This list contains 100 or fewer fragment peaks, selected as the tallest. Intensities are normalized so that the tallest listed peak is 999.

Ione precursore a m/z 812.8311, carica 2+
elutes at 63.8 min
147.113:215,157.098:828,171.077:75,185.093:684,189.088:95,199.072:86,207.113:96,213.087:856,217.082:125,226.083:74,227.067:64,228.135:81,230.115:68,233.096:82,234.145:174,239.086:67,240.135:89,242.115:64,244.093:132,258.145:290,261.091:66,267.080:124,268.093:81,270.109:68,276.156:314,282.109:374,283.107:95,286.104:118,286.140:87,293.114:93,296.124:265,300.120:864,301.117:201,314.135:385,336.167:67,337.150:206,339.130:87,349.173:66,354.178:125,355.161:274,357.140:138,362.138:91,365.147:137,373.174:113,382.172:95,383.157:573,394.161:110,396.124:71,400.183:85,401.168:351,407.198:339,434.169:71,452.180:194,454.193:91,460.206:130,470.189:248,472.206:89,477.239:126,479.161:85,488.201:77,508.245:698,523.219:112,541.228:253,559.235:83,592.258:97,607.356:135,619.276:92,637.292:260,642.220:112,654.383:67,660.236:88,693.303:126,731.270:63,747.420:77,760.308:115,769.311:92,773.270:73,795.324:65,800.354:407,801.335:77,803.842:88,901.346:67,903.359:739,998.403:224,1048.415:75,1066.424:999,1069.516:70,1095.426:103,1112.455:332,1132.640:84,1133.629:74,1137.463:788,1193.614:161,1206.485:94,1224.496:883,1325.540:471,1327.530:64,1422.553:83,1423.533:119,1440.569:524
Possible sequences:
* SPDTSAYCYETMEK (confidence 0.99)
Modifications: none | Matched intensity: 73% | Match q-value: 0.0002
Peak assignments:
147.113  y1
157.098  a2
171.077  int(TS-H2O)
185.093  b2
189.088  int(TS)
199.072  int(DT-H2O)
213.087  int(PD)
217.082  int(DT)
233.096  int(TM)
239.086  int(YC-CO)
258.145  y2-H2O
261.091  int(ME)
267.080  int(YC)
276.156  y2
282.109  b3-H2O
293.114  int(YE)
296.124  int(PDT-H2O)
300.120  b3
314.135  int(PDT)
362.138  int(ETM)
373.174  a4
383.157  b4-H2O
394.161  int(YET)
396.124  int(CYE)
401.168  b4
407.198  y3
452.180  y7^2
460.206  a5
470.189  b5-H2O
472.206  int(PDTSA)
488.201  b5
508.245  y4
541.228  b6-H2O
559.235  b6
619.276  y5-H2O
637.292  y5
760.308  y13-H2O^2
769.311  y13^2
800.354  y6
903.359  y7
1048.415  y8-H2O
1066.424  y8
1137.463  y9
1206.485  y10-H2O
1224.496  y10
1325.540  y11
1422.553  y12-H2O
1423.533  y12-NH3
1440.569  y12

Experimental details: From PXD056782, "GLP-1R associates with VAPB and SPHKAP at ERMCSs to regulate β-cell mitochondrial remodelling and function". This sample is of Rattus norvegicus origin. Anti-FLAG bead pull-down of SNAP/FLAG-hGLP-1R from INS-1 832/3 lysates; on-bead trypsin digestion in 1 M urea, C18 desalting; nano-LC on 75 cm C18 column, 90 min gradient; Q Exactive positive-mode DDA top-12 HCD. Experimental condition: material: beta cell line (insulinoma cells); extract: anti-FLAG co-immunoprecipitate, on-bead tryptic digest. Proteins were subjected to digestion with trypsin. Measured on Q Exactive (HCD).